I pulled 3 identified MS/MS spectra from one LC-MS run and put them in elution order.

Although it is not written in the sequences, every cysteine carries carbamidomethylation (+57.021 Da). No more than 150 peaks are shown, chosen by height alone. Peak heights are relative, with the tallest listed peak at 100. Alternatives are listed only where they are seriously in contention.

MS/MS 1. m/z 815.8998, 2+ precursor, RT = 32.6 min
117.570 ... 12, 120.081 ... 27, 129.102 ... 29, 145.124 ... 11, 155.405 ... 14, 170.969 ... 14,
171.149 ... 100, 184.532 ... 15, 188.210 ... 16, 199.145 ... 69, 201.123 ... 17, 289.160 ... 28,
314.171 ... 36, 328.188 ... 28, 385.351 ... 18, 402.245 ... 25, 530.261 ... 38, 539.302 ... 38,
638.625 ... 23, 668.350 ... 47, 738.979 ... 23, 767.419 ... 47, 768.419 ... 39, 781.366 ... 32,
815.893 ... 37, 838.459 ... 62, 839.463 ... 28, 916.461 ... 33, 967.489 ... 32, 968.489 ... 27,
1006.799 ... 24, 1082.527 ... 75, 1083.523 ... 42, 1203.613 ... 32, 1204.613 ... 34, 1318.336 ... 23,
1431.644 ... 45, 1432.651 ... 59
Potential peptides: {"VVDSFDEAVEHINR as its M+1 isotope": "secure"}
Peak labels: 171.15 a2, 1082.53 y9, 199.15 b2, 838.46 y7, 1432.65 y12 M+1, 767.42 y6, 668.35 y5, 1431.64 y12, 1083.52 y9 M+1, 768.42 y6 M+1, 539.30 y4, 530.26 b5-H2O, 314.17 b3, 967.49 y8, 289.16 y2, 839.46 y7 M+1, 968.49 y8 M+1, 120.08 imm. F, 402.25 y3

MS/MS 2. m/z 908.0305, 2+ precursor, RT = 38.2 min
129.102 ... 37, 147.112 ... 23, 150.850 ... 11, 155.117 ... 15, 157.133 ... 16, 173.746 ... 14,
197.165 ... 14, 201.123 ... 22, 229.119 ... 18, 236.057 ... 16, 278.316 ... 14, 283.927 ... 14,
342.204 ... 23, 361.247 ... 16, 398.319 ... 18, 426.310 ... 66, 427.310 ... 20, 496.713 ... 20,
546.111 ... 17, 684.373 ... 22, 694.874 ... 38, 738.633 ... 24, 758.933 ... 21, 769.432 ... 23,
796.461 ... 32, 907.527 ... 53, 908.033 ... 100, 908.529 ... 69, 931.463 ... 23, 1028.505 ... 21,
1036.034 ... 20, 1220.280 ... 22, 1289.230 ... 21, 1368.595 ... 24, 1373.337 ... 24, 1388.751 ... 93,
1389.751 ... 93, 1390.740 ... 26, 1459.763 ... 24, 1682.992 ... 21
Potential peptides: {"KLLAPGTDAIKDMVITK as its M+1 isotope": "probable"}
Peak labels: 908.03 parent^2 M+1, 1388.75 y13, 1389.75 y13 M+1, 908.53 parent^2 M+2, 426.31 b4, 907.53 parent^2, 694.87 y13^2, 129.10 y1-H2O, 796.46 b8, 147.11 y1, 427.31 b4 M+1, 361.25 y3

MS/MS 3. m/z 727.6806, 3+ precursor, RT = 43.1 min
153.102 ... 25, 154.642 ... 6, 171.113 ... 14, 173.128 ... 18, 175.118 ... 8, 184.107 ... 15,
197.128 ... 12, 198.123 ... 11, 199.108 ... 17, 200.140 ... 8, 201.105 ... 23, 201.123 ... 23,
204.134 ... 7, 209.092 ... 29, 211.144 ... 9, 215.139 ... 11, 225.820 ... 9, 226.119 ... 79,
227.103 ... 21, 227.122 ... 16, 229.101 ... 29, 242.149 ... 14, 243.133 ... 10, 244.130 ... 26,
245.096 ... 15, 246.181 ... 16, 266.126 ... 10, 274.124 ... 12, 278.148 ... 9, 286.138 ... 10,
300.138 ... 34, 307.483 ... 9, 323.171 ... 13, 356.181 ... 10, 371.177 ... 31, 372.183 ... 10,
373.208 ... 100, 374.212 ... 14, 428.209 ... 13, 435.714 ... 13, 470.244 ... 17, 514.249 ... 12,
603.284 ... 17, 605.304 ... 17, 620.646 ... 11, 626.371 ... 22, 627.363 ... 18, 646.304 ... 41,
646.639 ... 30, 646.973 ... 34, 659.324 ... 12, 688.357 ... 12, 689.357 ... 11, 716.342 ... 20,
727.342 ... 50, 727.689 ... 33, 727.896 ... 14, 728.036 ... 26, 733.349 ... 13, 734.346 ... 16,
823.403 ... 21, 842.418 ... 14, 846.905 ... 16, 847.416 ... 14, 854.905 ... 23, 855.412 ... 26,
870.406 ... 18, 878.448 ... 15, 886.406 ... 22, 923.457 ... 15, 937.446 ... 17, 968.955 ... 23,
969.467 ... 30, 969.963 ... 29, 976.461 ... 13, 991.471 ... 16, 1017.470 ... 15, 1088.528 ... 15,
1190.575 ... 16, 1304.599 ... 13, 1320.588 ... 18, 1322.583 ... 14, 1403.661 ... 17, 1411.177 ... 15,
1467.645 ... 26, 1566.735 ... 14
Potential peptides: {"DKPM[Oxidation]AAVFDTAFHQTMPEK as its M+1 isotope": "probable", "DKP[Oxidation]MAAVFDTAFHQTMPEK as its M+1 isotope": "outside chance", "DKPMAAVFDTAFH[Oxidation]QTMPEK as its M+1 isotope": "outside chance"}
These differ only in where the modification sits.
Peak labels for the first candidate: 373.21 y3, 226.12 b2-H2O, 727.34 parent^3, 646.30 y17^3, 646.97 y17^3 M+2, 646.64 y17^3 M+1, 244.13 b2, 968.96 y17^2, 227.10 b2-NH3, 716.34 y6-NH3, 870.41 y7, 605.30 y5, 991.47 b9, 846.91 y15^2, 734.35 y6 M+1, 227.12 b2-H2O M+1, 1017.47 y8, 1088.53 y9, 374.21 y3 M+1, 242.15 int(AAV), 435.71 y7^2, 733.35 y6, 323.17 b3-H2O, 1304.60 y11, 356.18 y3-NH3

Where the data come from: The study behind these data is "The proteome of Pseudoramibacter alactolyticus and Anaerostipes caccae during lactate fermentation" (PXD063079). Species listed for the study: Anaerostipes caccae and Pseudoramibacter alactolyticus. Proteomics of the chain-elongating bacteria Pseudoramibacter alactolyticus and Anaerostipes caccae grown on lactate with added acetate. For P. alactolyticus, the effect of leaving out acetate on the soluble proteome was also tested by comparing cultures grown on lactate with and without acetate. Experimental condition: material: cells; time: mid-exponential phase. Protease for the digest: trypsin. For these measurements the instrument was Q Exactive and fragmentation was done by HCD.